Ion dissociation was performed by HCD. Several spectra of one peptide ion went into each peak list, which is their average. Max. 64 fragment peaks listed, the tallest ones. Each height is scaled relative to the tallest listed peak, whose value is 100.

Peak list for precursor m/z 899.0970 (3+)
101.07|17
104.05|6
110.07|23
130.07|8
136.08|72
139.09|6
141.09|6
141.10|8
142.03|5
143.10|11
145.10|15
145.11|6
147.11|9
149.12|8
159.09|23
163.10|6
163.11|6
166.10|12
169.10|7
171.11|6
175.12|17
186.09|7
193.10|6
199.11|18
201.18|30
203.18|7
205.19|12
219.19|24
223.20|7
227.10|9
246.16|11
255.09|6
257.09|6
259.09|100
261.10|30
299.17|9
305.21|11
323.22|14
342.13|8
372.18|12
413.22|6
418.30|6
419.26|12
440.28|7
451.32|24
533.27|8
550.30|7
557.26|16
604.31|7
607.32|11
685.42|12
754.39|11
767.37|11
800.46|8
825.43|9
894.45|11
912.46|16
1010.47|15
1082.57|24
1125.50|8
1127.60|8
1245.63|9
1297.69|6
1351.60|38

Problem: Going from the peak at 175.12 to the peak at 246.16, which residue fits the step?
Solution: They sit 71.04 apart, and that matches alanine (A) (residue mass 71.04).

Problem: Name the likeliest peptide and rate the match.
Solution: (+304.21)-NMGFASIGYVPEDGWYAGTEAR
Match confidence: 99%

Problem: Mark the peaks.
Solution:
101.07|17 ?
104.05|6 imm M
110.07|23 ?
130.07|8 ?
136.08|72 imm Y
139.09|6 ?
141.09|6 ?
141.10|8 ?
142.03|5 ?
143.10|11 ?
145.10|15 ?
145.11|6 ?
147.11|9 ?
149.12|8 ?
159.09|23 imm W
163.10|6 ?
163.11|6 ?
166.10|12 ?
169.10|7 ?
171.11|6 ?
175.12|17 y1
186.09|7 ?
193.10|6 ?
199.11|18 ?
201.18|30 ?
203.18|7 ?
205.19|12 ?
219.19|24 ?
223.20|7 ?
227.10|9 ?
246.16|11 y2
255.09|6 ?
257.09|6 ?
259.09|100 ?
261.10|30 ?
299.17|9 ?
305.21|11 whole tag
323.22|14 ?
342.13|8 internal-PED
372.18|12 ?
413.22|6 ?
418.30|6 ?
419.26|12 b1
440.28|7 ?
451.32|24 ?
533.27|8 y5
550.30|7 b2
557.26|16 ?
604.31|7 y6
607.32|11 b3
685.42|12 ?
754.39|11 b4
767.37|11 y7
800.46|8 ?
825.43|9 b5
894.45|11 b6-H2O
912.46|16 b6
1010.47|15 y9
1082.57|24 b8
1125.50|8 y10
1127.60|8 ?
1245.63|9 b9
1297.69|6 ?
1351.60|38 y12

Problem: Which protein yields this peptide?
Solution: Pyrroloquinoline quinone transporter (pqqU, P76115), residues 596 to 617.

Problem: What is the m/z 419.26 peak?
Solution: Peak at m/z 419.26, assigned b1: the first residue (N), charge 1+.